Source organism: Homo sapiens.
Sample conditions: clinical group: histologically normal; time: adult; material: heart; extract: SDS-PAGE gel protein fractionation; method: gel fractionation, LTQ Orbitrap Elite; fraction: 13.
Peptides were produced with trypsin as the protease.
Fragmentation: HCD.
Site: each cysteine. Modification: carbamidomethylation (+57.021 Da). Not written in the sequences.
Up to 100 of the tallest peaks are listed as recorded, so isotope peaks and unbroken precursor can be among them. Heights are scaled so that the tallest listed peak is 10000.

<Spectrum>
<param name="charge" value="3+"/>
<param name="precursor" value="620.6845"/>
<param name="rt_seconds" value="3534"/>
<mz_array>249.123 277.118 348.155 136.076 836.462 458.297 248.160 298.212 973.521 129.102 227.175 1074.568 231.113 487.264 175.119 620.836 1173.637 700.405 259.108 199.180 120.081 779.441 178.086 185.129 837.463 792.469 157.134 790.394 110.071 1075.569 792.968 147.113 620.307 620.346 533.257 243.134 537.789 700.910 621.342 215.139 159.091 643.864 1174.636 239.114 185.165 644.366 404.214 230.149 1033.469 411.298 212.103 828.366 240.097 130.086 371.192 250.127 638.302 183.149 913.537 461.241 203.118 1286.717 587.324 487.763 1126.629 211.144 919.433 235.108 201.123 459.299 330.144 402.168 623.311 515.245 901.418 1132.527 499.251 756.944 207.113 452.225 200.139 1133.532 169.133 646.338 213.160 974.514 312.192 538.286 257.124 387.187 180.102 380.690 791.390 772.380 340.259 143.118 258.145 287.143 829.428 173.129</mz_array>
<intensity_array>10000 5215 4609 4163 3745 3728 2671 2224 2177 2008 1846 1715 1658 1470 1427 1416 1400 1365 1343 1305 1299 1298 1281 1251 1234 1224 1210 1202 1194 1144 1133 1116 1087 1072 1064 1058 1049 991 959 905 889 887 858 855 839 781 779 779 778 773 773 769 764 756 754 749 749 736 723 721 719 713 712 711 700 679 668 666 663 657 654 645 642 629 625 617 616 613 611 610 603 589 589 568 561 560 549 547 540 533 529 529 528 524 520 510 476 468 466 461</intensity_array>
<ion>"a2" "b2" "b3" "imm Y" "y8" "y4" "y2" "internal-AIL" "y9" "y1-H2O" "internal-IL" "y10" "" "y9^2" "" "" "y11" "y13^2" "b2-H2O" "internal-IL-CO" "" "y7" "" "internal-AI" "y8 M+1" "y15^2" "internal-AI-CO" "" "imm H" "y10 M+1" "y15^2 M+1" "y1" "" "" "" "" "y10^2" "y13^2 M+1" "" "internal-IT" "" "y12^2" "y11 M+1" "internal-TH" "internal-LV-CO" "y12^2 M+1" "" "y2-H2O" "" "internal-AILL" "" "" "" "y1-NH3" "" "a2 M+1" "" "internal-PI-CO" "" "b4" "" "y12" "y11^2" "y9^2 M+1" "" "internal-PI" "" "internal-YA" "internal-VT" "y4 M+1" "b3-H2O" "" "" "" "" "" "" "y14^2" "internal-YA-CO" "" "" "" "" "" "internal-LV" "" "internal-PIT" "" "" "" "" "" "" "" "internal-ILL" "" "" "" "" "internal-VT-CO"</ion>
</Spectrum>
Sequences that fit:
* [Acetyl]-AYAILLVTHGPSHPITK [secure, 99%]
Modifications: acetylation on the N-terminus; Formula: C87H138N22O23; Theoretical neutral mass: 1859.0305 Da; Error: +0.6 ppm; Intensity explained: 70%; Cleavages seen: 12 of 16; Neutral mass: 1859.032 Da